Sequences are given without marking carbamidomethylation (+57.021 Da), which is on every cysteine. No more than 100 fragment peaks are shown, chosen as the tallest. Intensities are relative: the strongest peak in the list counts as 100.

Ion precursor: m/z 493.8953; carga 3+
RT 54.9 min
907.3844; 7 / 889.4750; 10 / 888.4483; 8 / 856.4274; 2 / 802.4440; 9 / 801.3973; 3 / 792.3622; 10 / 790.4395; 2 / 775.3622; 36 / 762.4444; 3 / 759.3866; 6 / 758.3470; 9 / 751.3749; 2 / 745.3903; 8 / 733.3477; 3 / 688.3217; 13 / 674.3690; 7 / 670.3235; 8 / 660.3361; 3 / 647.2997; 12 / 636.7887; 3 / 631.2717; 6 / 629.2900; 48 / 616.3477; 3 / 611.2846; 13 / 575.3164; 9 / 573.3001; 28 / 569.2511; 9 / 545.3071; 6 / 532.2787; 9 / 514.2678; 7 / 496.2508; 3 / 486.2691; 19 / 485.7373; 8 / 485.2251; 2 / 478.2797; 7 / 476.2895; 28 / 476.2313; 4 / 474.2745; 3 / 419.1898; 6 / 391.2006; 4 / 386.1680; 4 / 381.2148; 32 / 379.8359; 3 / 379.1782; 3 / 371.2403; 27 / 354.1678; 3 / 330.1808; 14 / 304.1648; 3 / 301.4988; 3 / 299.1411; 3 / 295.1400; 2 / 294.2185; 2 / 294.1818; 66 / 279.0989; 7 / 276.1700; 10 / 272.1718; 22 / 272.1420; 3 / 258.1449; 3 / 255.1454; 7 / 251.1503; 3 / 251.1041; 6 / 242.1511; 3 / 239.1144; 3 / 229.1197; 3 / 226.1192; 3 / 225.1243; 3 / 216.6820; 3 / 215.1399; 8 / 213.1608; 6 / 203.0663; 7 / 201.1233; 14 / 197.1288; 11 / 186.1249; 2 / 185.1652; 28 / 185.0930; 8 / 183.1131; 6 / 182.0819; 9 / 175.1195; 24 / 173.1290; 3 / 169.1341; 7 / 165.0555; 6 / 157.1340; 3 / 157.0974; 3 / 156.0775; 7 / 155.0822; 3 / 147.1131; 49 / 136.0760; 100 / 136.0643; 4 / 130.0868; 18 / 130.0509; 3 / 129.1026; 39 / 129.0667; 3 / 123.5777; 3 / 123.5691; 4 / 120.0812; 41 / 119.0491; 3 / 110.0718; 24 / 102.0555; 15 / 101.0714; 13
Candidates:
1. EREVDYDSDVPR: firm, 99%
Modifications: none; Error: +0.2 ppm; Intensity explained: 32%; Neutral mass: 1478.664 Da
Fragment assignments:
m/z 102.0555: a1
m/z 136.0760: imm(Y)
m/z 175.1195: y1
m/z 186.1249: y3++
m/z 255.1454: y2-NH3
m/z 272.1718: y2
m/z 371.2403: y3
m/z 486.2691: y4
m/z 496.2508: b4-H2O
m/z 514.2678: b4
m/z 573.3001: y5
m/z 611.2846: b5-H2O
m/z 629.2900: b5
m/z 670.3235: y6-H2O
m/z 688.3217: y6
m/z 792.3622: b6
m/z 907.3844: b7

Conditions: Recorded for this sample: organism: Gallus gallus; fraction: high-pH fraction 7. The peptides come from proteins digested with trypsin. Mass spectrometer Q Exactive, fragmentation HCD.